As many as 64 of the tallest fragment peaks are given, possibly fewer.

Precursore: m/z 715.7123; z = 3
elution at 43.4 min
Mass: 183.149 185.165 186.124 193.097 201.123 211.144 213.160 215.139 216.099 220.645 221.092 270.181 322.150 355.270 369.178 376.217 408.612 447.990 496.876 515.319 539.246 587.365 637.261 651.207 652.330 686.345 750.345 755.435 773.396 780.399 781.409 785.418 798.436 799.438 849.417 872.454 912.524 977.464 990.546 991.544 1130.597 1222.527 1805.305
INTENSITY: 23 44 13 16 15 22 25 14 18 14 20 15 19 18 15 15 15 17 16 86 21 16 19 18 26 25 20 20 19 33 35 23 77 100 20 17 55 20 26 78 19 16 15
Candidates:
* IVGIQSEKEALQVIDEAM[+15.9949]R, 90%
Monoisotopic mass: 2144.1147 Da; Mass error: +0.2 ppm; Explained intensity: 18%; Bond coverage: 6 of 18; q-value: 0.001; Protein: Schlafen AlbA-2 domain-containing protein (CT1393, Q4W543); Order taken from the database: I1-V2, I4-L11, D15-R19
Annotation: 637.261 is y5, 750.345 is y6, 849.417 is y7, 977.464 is y8, 213.160 is b2, 270.181 is b3, 686.345 is y6-CH4SO, 785.418 is y7-CH4SO, 185.165 is a2

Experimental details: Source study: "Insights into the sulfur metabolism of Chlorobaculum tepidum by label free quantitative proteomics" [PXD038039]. This one is from Chlorobaculum tepidum TLS. Conditions of this sample: material: extracellular sulfur globules; time: 40 hours post incubation. The proteins were cleaved with trypsin. Fragmentation method: HCD.